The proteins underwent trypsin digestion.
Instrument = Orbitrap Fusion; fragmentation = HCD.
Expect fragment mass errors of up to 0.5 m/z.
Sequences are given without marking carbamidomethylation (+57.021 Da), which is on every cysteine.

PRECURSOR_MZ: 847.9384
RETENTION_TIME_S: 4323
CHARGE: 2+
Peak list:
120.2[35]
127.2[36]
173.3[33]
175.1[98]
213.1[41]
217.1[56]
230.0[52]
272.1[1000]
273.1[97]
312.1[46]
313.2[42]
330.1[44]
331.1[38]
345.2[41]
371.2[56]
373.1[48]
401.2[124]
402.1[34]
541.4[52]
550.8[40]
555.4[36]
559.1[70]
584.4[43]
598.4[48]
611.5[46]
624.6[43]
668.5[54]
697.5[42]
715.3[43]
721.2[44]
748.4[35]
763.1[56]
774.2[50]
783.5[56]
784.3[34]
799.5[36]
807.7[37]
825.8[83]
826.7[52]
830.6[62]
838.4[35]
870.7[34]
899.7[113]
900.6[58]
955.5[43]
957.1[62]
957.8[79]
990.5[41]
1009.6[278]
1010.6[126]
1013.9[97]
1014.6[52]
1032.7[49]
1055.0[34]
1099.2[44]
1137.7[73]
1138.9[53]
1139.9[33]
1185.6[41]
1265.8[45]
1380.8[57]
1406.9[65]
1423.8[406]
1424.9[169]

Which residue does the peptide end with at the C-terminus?
R = arginine.

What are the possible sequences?
AGPFGQGAPEPVMALPR
Match probability: 0.99

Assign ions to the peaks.
120.2: Imm-F | 175.1: y1 | 272.1: y2 | 345.2: a4 | 598.4: b7-NH3 | 1009.6: y9 | 1010.6: y9 iso1 | 1137.7: y11 | 1138.9: y11 iso1 | 1265.8: y12 | 1406.9: b15-NH3 | 1423.8: b15 | 1424.9: b15 iso1

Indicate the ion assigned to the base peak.
The signal at m/z 272.1 is annotated y2: the last 2 residues (PR), charge 1+.

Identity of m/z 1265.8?
m/z 1265.8 is y12: the last 12 residues (QGAPEPVMALPR), charge 1+.